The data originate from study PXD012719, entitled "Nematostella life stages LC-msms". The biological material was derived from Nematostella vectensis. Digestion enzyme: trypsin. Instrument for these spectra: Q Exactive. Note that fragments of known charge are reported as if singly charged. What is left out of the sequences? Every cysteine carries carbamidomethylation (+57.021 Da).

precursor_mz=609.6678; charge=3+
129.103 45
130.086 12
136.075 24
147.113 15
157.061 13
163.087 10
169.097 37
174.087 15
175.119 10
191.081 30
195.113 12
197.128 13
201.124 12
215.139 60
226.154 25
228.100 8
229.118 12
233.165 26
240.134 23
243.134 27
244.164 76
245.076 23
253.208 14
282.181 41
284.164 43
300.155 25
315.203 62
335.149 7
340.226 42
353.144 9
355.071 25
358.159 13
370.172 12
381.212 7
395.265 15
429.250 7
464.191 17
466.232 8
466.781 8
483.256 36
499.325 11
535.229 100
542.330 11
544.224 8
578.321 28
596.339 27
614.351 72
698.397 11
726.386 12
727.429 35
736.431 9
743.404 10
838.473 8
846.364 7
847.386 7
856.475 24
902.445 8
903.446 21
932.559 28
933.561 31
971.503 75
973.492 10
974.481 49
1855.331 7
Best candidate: NSPAIIFIDEIDAIAPK
P(correct): 99%
Formula: C84H135N19O26; Precursor error: -0.5 ppm; Bond coverage: 11 of 16; Species: Nematostella vectensis; Precursor neutral mass: 1825.982 Da; Order not fixed by the main ion series: N1-A4, I8-D9, A13-I14
What each peak is:
129.103 45 y1-H2O
130.086 12 y1-NH3
136.075 24 unknown
147.113 15 y1
157.061 13 unknown
163.087 10 unknown
169.097 37 unknown
174.087 15 a2
175.119 10 unknown
191.081 30 unknown
195.113 12 unknown
197.128 13 unknown
201.124 12 unknown
215.139 60 unknown
226.154 25 y2-H2O
228.100 8 unknown
229.118 12 unknown
233.165 26 unknown
240.134 23 unknown
243.134 27 unknown
244.164 76 y2
245.076 23 unknown
253.208 14 unknown
282.181 41 internal PAI
284.164 43 unknown
300.155 25 internal IDA
315.203 62 y3
335.149 7 unknown
340.226 42 unknown
353.144 9 b4-NH3
355.071 25 unknown
358.159 13 internal IDE
370.172 12 b4
381.212 7 unknown
395.265 15 internal PAII
429.250 7 unknown
464.191 17 unknown
466.232 8 b5-NH3
466.781 8 unknown
483.256 36 b5
499.325 11 y5
535.229 100 unknown
542.330 11 internal PAIIF
544.224 8 unknown
578.321 28 b6-H2O
596.339 27 b6
614.351 72 y6
698.397 11 unknown
726.386 12 b7-NH3
727.429 35 y7
736.431 9 unknown
743.404 10 b7
838.473 8 b8-H2O
846.364 7 unknown
847.386 7 unknown
856.475 24 y8
902.445 8 unknown
903.446 21 unknown
932.559 28 unknown
933.561 31 unknown
971.503 75 b9
973.492 10 unknown
974.481 49 unknown
1855.331 7 unknown